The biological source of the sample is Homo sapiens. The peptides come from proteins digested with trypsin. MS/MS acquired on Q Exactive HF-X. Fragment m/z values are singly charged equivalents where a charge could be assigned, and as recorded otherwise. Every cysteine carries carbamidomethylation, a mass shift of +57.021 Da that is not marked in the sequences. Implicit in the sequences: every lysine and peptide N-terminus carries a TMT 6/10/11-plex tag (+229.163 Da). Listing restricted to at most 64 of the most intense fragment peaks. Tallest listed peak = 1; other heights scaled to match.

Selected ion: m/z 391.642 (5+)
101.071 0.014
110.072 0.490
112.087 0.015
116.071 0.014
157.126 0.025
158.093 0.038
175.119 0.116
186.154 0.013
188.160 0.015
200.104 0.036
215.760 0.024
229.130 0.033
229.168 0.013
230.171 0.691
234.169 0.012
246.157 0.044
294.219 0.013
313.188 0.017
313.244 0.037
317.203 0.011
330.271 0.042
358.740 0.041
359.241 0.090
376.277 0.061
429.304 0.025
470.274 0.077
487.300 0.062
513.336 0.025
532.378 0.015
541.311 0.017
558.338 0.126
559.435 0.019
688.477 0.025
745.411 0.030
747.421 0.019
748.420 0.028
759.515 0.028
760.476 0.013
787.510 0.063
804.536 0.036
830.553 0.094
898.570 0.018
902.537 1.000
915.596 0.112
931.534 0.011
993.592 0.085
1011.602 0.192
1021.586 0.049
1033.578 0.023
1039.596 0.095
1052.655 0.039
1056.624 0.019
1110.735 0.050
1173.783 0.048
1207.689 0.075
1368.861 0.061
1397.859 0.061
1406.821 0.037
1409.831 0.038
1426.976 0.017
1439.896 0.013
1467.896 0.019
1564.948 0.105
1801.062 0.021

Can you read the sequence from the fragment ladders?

The neutral mass of the precursor (m/z 391.642, 5+) is 1953.174 Da.

The y ions, taken from the C-terminus, build up from water plus a proton (19.018):
y1 175.119: +156.101 = R
y2 246.157: +71.038 = A
y3 359.241: +113.084 = L/I
y4 487.300: +128.059 = Q
y5 558.338: +71.038 = A
y6 915.596: +357.258 = K(+229.16)
y7 1052.655: +137.059 = H
The last y ion falls 901.53 short of MH+, which corresponds to a gap, not read here

b ions read from the N-terminal end; the starting point is a proton (1.007):
b? 787.510: +786.503 = a gap, not read here
b? 902.537: +115.027 = D
b? 1039.596: +137.059 = H
b? 1467.896: +428.300 = a gap (could be A + K(+229.16), in either order)

Together the steps give (786.503 Da)DHKAQLAR, with each open stretch written as its mass. Mass does not tell L from I, so L stands for either.

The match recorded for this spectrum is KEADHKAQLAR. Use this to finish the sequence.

786.503: (tmt)-K(tmt)EA, 786.501 by calculation
Whole peptide: calculated 1953.173 Da, measured 1953.174.

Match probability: 99%
Peak annotations:
y1 175.119
y2 246.157
y3 359.241
y4 487.300
y5 558.338
y6 915.596
y7 1052.655
b1++ 294.219
b2++ 358.740
b3 787.510
b4 902.537
b5 1039.596
b7 1467.896
y1-NH3 158.093
y2-NH3 229.130
y4-NH3 470.274
y5-NH3 541.311
y6-NH3 898.570
b5-H2O 1021.586
a1 559.435
a2 688.477
a3 759.515
a5 1011.602
a7 1439.896
int. AQ 200.104
int. AQL 313.188
int. KA 429.304
imm Q 101.071
imm H 110.072
imm R-NH3 112.087
tag ion 230.171